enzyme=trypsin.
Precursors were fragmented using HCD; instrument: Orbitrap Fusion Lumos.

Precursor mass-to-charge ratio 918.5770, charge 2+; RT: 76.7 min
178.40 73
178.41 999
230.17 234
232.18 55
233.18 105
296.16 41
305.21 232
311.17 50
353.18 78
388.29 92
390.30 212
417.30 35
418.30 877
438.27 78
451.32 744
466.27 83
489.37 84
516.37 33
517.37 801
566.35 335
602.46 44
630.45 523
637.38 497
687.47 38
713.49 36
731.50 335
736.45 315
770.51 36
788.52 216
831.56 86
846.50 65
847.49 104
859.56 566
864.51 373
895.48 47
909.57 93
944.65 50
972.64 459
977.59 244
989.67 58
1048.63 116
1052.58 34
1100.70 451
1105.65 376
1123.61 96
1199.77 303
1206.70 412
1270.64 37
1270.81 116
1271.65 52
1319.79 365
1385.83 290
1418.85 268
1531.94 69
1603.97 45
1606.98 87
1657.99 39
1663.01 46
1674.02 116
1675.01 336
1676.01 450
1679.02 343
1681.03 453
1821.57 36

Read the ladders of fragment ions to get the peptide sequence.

Precursor record: m/z 918.5770 | charge 2+ | neutral mass 1835.139 Da.

The y series is read from the C-terminus and starts from water plus a proton (19.018):
y1 451.32: +432.30 = K(+304.21)
y2 566.35: +115.03 = D
y3 637.38: +71.03 = A
y4 736.45: +99.07 = V
y5 864.51: +128.06 = Q
y6 977.59: +113.08 = L/I
y7 1048.63: +71.04 = A
y8 1105.65: +57.02 = G
y9 1206.70: +101.05 = T
y10 1319.79: +113.09 = L/I
y11 1418.85: +99.06 = V
Whole peptide (MH+) minus the last y ion: 417.30 = L/I with the terminal +304.21

We read the b series from the N-terminus, starting from a proton (1.007):
b1 418.30: +417.29 = L/I with the terminal +304.21
b2 517.37: +99.07 = V
b3 630.45: +113.08 = L/I
b4 731.50: +101.05 = T
b5 788.52: +57.02 = G
b6 859.56: +71.04 = A
b7 972.64: +113.08 = L/I
b8 1100.70: +128.06 = Q
b9 1199.77: +99.07 = V
b10 1270.81: +71.04 = A
b11 1385.83: +115.02 = D
Step from the final b ion to the whole peptide (MH+ - H2O): 432.31 = K(+304.21)

The peptide (+304.21)-LVLTGAIQVADK(+304.21) is the match, with a theoretical mass of 1835.138 Da. Note that the steps do not separate L from I.

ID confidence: 0.99
Fragment assignments:
ion	m/z
intact tag	305.21
a1	390.30
b1	418.30
y1	451.32
a2	489.37
b2	517.37
y2	566.35
a3	602.46
b3	630.45
y3	637.38
b4-18	713.49
b4	731.50
y4	736.45
b5-18	770.51
b5	788.52
a6	831.56
y5-18	846.50
y5-17	847.49
b6	859.56
y5	864.51
p-18^2	909.57
a7	944.65
b7	972.64
y6	977.59
y7	1048.63
b8	1100.70
y8	1105.65
b9	1199.77
y9	1206.70
b10	1270.81
y10	1319.79
b11	1385.83
y11	1418.85